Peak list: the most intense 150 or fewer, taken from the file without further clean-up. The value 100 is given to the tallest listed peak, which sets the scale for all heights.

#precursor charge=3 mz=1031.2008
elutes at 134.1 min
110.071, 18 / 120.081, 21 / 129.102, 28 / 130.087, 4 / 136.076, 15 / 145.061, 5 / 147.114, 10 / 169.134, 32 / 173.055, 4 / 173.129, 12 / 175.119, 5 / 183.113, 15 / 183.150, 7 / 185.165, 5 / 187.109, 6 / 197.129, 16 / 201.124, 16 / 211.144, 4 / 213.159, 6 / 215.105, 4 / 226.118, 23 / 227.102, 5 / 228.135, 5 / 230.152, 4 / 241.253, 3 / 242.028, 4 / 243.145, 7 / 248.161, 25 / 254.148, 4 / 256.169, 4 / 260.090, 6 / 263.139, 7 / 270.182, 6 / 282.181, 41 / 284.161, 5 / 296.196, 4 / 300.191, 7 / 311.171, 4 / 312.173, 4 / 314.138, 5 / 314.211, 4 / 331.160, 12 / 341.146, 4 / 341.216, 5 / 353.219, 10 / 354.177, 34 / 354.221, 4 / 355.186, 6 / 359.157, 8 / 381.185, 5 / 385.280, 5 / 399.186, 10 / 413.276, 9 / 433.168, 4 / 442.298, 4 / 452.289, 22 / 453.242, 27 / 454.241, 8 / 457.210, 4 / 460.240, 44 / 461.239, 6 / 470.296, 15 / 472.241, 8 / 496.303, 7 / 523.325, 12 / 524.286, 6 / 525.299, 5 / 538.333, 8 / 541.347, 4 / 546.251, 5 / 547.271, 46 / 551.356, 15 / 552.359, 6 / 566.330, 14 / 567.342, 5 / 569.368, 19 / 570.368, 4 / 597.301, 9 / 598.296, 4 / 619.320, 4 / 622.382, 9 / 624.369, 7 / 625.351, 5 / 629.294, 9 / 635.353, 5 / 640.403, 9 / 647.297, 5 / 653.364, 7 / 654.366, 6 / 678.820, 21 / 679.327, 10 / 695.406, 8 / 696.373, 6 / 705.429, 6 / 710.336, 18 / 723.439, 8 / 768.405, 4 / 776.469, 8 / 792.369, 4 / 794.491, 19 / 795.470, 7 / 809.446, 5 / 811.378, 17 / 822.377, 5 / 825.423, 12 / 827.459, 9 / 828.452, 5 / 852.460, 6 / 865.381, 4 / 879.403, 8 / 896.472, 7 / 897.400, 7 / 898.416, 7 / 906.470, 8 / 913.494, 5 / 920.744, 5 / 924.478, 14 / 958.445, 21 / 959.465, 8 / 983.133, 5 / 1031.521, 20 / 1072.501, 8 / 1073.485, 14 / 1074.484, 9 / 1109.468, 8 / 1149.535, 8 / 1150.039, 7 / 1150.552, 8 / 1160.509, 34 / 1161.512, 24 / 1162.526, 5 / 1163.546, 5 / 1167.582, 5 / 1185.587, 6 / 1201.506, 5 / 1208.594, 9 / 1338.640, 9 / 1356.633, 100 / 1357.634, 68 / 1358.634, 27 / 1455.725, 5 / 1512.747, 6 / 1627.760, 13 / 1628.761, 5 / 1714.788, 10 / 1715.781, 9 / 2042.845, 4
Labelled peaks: 1356.633 y12, 1357.634 y12 isotope, 547.271 y5, 460.240 y4, 282.181 b3-H2O, 1160.509 y10, 354.177 int. PQQ, 169.134 int. VP-CO, 129.102 y1-H2O, 1358.634 y12 2nd isotope, 453.242 int. PQQV, 248.161 y2, 1161.512 y10 isotope, 226.118 int. PQ, 452.289 b5-H2O, 958.445 y8, 120.081 F immonium, 678.820 y12(2+), 794.491 b9-H2O, 569.368 b6, 710.336 y6, 811.378 y7, 201.124 b2, 197.129 int. VP, 551.356 b6-H2O, 183.113 b2-H2O, 470.296 b5, 136.076 Y immonium, 1073.485 y9, 566.330 int. PQQVL, 1627.760 y15, 173.129 a2, 679.327 y12(2+) isotope, 353.219 int. GVPV, 147.114 y1, 399.186 int. PVSN(+0.98), 1714.788 y16, 1715.781 y16 isotope, 1074.484 y9 isotope, 640.403 b7, 413.276 b4, 1338.640 y12-H2O, 622.382 b7-H2O, 723.439 b8-H2O, 359.157 int. SN(+0.98)GV, 653.364 int. PQQVLS, 300.191 b3, 1512.747 y14, 461.239 y4 isotope, 260.090 int. SN(+0.98)G, 213.159 int. VL, 654.366 int. PQQVLS isotope, 187.109 int. VS, 552.359 b6-H2O isotope, 270.182 int. VLG, 284.161 int. PVS, 1167.582 y22-NH3(2+), 341.216 int. QVL, 228.135 int. QV, 145.061 int. N(+0.98)G-CO, 1455.725 y13, 185.165 int. VL-CO, 1628.761 y15 isotope, 385.280 a4, 570.368 b6 isotope, 254.148 int. GVP, 230.152 y2-H2O, 354.221 int. GVPV isotope, 296.196 int. VPV, 130.087 y1-NH3, 173.055 int. N(+0.98)G
Peptide call: VTVLGVATAPQQVLSN(+0.98)GVPVSN(+0.98)FTYSPDTK
ID confidence: 95%
Elemental formula: C138H219N33O47 | Monoisotopic mass: 3090.5761 Da | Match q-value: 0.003 | Source protein: Lysosomal alpha-glucosidase (GAA, P10253) | Position in protein: 904-933 | Protein's organism: Homo sapiens | Precursor neutral mass: 3090.581 Da

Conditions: This sample is of Homo sapiens origin. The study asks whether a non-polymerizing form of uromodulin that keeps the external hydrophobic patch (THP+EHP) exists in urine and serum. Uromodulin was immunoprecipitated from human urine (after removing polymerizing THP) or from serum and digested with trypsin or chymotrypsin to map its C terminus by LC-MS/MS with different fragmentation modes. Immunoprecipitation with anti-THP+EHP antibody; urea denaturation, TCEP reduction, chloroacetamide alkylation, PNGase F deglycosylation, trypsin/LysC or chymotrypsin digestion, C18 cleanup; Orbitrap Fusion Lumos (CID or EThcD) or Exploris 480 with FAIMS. Experimental condition: material: urine; method: Orbitrap Exploris 480, FAIMS 3 compensation voltages, 180 min gradient. Digestion: trypsin. Which fragmentation method? HCD.